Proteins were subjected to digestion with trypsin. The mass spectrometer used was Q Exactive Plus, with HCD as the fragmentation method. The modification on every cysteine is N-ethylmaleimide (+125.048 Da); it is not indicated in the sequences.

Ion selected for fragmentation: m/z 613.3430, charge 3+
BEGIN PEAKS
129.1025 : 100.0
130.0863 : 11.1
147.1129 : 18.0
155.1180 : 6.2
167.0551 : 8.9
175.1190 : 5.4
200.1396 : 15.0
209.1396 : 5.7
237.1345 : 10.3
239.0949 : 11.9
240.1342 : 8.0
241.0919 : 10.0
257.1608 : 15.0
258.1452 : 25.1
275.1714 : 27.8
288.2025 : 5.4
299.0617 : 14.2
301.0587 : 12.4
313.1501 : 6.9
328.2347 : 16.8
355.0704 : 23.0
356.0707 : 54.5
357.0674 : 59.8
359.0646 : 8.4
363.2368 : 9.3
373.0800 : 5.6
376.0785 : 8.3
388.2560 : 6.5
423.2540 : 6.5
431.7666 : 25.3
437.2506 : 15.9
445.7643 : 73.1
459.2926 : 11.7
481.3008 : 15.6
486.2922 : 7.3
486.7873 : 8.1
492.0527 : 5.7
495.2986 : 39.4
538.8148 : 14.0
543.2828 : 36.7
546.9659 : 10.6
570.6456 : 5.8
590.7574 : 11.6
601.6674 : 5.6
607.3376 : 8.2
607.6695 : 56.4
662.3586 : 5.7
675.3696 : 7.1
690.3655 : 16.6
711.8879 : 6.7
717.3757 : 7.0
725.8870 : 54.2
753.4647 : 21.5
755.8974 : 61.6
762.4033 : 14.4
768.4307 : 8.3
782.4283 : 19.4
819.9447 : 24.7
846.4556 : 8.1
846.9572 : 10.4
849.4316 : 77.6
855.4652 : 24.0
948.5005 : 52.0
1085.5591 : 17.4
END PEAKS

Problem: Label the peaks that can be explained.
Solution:
y1 147.1129
y2 275.1714
y3 388.2560
y4 459.2926
y6 675.3696
y7 762.4033
y8 849.4316
y9 948.5005
y10 1085.5591
y10 2+ 543.2828
y14 2+ 755.8974
y15 2+ 819.9447
y15 3+ 546.9659
y16 2+ 855.4652
y16 3+ 570.6456
b2 200.1396
b3 328.2347
b7 753.4647
b8 2+ 445.7643
b9 2+ 495.2986
b10 2+ 538.8148
b13 2+ 690.3655
b14 2+ 725.8870
b15 2+ 782.4283
b16 2+ 846.4556
y1-H2O 129.1025
y1-NH3 130.0863
y2-H2O 257.1608
y2-NH3 258.1452
y16-NH3 2+ 846.9572
b8-NH3 2+ 437.2506
b9-H2O 2+ 486.2922
b9-NH3 2+ 486.7873
b14-NH3 2+ 717.3757
p-H2O 3+ 607.3376
p-NH3 3+ 607.6695
int. HV-CO 209.1396
int. HV 237.1345
int. PNT 313.1501
int. PNTIHV 662.3586

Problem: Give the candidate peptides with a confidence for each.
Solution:
1) KAKPNTIHVSSSEAIQK | 0.99